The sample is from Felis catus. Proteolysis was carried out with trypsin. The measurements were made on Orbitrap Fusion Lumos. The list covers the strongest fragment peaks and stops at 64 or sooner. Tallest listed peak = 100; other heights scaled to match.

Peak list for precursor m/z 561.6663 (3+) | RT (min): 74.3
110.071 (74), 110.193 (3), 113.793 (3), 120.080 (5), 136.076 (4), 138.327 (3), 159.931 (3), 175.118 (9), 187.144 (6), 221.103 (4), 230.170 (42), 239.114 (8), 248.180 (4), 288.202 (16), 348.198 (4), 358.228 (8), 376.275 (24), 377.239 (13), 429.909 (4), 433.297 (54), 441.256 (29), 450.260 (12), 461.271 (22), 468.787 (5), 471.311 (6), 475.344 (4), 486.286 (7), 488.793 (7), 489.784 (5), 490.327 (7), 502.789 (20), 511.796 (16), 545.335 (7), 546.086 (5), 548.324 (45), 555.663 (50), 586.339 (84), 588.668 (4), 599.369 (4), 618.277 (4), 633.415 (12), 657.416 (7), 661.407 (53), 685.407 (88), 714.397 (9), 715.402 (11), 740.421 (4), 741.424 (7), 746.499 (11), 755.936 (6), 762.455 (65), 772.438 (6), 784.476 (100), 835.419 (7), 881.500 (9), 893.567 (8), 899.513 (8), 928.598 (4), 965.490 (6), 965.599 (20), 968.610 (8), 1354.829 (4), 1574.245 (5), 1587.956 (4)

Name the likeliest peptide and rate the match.
(+229.16)-QLDVVHTLDGK(+229.16) (0.99)

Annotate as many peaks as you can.
784.476 = b(5), 685.407 = b(4), 586.339 = b(3), 110.071 = immonium H, 762.455 = y(5), 433.297 = y(2), 661.407 = y(4), 555.663 = parent-H2O 3+, 548.324 = y(3), 230.170 = tag ion, 441.256 = y(6)-H2O 2+, 376.275 = y(1), 461.271 = b(6) 2+, 502.789 = b(7)-H2O 2+, 511.796 = b(7) 2+, 450.260 = y(6) 2+, 881.500 = y(6)-H2O, 899.513 = y(6), 358.228 = b(1), 239.114 = internal-HT, 657.416 = a(4), 471.311 = b(2), 221.103 = internal-HT-H2O

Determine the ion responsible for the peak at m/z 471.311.
m/z 471.311: b(2), the first 2 residues (QL), charge 1+.